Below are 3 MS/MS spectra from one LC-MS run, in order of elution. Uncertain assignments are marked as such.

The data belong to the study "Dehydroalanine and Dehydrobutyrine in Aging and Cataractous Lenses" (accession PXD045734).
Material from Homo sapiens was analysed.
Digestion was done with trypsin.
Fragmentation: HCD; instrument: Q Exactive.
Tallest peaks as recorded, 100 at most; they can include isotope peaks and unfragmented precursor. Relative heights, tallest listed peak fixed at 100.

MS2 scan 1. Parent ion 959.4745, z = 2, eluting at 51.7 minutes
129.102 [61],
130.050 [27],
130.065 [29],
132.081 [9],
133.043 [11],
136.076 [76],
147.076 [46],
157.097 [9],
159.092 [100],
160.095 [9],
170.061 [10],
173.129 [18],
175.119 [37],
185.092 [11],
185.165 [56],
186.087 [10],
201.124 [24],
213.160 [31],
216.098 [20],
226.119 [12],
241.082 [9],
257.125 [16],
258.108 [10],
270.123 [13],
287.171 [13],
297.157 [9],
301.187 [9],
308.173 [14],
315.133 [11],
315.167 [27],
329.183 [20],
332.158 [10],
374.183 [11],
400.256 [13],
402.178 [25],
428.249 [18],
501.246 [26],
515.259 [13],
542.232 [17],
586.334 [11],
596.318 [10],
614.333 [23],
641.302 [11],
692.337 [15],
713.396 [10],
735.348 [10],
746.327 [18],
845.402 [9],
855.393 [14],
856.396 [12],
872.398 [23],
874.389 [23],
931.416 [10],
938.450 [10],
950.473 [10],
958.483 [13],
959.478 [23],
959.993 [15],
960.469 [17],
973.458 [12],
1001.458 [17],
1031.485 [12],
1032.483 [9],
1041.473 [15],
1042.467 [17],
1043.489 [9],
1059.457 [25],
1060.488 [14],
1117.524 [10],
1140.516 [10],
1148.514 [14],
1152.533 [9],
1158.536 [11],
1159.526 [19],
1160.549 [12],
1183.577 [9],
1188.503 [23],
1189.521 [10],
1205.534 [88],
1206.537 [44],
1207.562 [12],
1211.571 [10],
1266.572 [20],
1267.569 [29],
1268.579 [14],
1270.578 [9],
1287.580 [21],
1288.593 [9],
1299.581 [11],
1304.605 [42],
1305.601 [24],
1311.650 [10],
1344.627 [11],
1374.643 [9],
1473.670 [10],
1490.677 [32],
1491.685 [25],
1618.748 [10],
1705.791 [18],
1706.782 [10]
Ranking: {"VLSGAWVGFEHAGFQGQQ": "confident, 99%"}
Explained intensity: 54%
Annotated peaks: 129.102 -> int(VG-28), 130.050 -> y1-17, 147.076 -> y1, 157.097 -> int(VG), 159.092 -> imm W, 160.095 -> imm W+i, 173.129 -> int(LS-28), 185.165 -> a2, 186.087 -> int(QG), 201.124 -> int(LS), 213.160 -> b2, 216.098 -> int(SGA), 257.125 -> y2-18, 258.108 -> y2-17, 315.133 -> y3-17, 329.183 -> int(LSGA), 332.158 -> y3, 400.256 -> a5, 402.178 -> int(SGAW), 428.249 -> b5, 586.334 -> a6, 596.318 -> b6-18, 614.333 -> b6, 713.396 -> b7, 735.348 -> y7, 872.398 -> y8, 950.473 -> precursor-18^2, 1001.458 -> y9, 1148.514 -> y10, 1183.577 -> b11, 1188.503 -> y11-17, 1205.534 -> y11, 1206.537 -> y11+i, 1287.580 -> y12-17, 1288.593 -> y12-17+i, 1304.605 -> y12, 1305.601 -> y12+i, 1311.650 -> b13, 1473.670 -> y13-17, 1490.677 -> y13, 1491.685 -> y13+i, 1618.748 -> y15, 1705.791 -> y16, 1706.782 -> y16+i

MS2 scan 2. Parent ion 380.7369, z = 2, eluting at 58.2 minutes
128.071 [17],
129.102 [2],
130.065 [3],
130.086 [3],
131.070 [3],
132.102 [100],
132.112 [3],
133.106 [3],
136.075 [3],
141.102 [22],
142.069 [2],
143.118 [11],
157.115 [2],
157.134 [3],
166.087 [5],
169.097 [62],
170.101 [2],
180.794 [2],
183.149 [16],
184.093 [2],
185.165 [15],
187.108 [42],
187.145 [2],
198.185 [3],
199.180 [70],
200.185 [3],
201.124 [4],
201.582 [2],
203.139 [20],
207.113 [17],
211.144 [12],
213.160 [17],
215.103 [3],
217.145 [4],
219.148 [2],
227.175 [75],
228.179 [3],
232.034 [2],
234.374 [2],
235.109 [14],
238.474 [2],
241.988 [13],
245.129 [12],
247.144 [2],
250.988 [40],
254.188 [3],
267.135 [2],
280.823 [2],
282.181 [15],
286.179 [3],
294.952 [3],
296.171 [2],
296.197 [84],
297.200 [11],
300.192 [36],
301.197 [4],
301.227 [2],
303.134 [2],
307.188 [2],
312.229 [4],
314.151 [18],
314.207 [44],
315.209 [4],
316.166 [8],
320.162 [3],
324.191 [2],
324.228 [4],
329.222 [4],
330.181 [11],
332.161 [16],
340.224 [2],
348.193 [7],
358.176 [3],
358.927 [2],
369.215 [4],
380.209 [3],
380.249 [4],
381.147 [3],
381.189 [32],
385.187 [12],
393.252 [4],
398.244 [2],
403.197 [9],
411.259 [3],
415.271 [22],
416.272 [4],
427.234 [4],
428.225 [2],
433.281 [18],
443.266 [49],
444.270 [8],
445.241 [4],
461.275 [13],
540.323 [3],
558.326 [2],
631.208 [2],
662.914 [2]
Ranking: {"TVLMIAI": "possible, 60%", "another sequence or form": "possible, 40%"}
Annotated peaks: 132.102 -> y1, 133.106 -> y1+i, 201.124 -> b2, 203.139 -> y2, 296.197 -> b3-18, 297.200 -> b3-18+i, 314.207 -> b3, 315.209 -> b3+i, 427.234 -> b4-18, 445.241 -> b4, 540.323 -> b5-18, 558.326 -> b5

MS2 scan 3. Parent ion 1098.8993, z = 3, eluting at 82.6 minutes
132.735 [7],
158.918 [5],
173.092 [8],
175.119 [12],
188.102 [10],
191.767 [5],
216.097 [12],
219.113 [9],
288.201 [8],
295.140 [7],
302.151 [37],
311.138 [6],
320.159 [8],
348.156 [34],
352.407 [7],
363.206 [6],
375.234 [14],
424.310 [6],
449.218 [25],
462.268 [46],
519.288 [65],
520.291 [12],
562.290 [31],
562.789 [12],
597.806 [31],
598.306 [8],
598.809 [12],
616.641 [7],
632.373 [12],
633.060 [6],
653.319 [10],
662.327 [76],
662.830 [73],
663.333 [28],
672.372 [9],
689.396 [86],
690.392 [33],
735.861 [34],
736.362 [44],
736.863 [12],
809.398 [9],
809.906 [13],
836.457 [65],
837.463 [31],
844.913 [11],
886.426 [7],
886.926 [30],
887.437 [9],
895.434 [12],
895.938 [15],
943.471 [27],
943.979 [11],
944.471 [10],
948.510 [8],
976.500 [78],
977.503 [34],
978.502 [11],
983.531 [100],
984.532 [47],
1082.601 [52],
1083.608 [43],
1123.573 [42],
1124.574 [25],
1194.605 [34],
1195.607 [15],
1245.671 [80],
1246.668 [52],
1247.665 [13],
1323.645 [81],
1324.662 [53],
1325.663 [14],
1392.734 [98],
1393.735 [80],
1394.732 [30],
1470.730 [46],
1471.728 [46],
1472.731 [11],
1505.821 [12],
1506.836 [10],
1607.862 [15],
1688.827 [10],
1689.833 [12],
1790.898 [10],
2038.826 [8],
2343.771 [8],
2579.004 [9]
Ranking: {"(cam)-SASFWRAIFAEFFATLFYVFFGLGSSLR": "unlikely, 35%", "another sequence or form": "likely, 65%"}
Annotated peaks: 173.092 -> int(AT), 175.119 -> y1, 188.102 -> a2, 216.097 -> b2, 219.113 -> int(FA), 288.201 -> y2, 302.151 -> int(FAT-18), 311.138 -> int(FY), 320.159 -> int(FAT), 348.156 -> int(FAE), 375.234 -> y3, 462.268 -> y4, 519.288 -> y5, 520.291 -> y5+i, 562.290 -> b9^2, 562.789 -> b9^2+i, 597.806 -> b10^2, 598.306 -> b10^2+i, 632.373 -> y6, 653.319 -> b11-18^2, 662.327 -> b11^2, 662.830 -> b11^2+i, 663.333 -> b11^2+2i, 672.372 -> y7-17, 689.396 -> y7, 735.861 -> b12^2, 736.362 -> b12^2+i, 736.863 -> b12^2+2i, 809.398 -> b13^2, 809.906 -> b13^2+i, 836.457 -> y8, 837.463 -> y8+i, 844.913 -> b14^2, 886.426 -> b15-18^2, 886.926 -> b15-17^2, 895.434 -> b15^2, 895.938 -> b15^2+i, 943.471 -> b16-17^2, 943.979 -> b16-17^2+i, 948.510 -> a8, 976.500 -> b8, 977.503 -> b8+i, 978.502 -> b8+2i, 983.531 -> y9, 984.532 -> y9+i, 1082.601 -> y10, 1083.608 -> y10+i, 1123.573 -> b9, 1124.574 -> b9+i, 1194.605 -> b10, 1195.607 -> b10+i, 1245.671 -> y11, 1246.668 -> y11+i, 1247.665 -> y11+2i, 1323.645 -> b11, 1392.734 -> y12, 1393.735 -> y12+i, 1394.732 -> y12+2i, 1470.730 -> b12, 1471.728 -> b12+i, 1472.731 -> b12+2i, 1505.821 -> y13, 1506.836 -> y13+i, 1688.827 -> b14, 1689.833 -> b14+i